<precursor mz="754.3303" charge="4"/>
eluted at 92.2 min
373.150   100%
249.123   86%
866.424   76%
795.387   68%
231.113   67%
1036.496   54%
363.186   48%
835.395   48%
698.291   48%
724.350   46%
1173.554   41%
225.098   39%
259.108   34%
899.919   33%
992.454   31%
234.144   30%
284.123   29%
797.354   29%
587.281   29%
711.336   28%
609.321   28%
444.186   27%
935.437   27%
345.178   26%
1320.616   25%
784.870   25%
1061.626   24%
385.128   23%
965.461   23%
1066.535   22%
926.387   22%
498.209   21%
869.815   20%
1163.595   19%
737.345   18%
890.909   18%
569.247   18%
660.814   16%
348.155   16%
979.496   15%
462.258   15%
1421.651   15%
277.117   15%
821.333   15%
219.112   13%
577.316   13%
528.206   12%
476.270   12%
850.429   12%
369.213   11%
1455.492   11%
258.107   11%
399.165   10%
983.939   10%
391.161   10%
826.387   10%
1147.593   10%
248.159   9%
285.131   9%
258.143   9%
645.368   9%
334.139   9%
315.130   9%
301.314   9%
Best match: SHC[Carbamidomethyl]IAEVENDEM[Oxidation]PADLPSLAADFVESK plus an aluminium ion in place of three protons (+23.958 Da), site not determined
Posterior probability: 0.90
Protein: Albumin (ALB, P02768)
Position in protein: 311-337
Peak identities:
y2 234.144
y3 363.186
y4 462.258
y5 609.321
y6 724.350
y7 795.387
y8 866.424
y9 979.496
y10 1066.535
y11 1163.595
b2 225.098
b3 385.128
b4 498.209
b5 569.247
b5^2 285.131
b6 698.291
b7 797.354
b12 1455.492
b15^2 869.815
y3-18 345.178
internal AAD 258.107
internal PAD 284.123
internal ADF 334.139
internal PSLA 369.213

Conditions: In terms of species, the sample is from Homo sapiens. Proteolysis: trypsin. Fragmentation technique: HCD.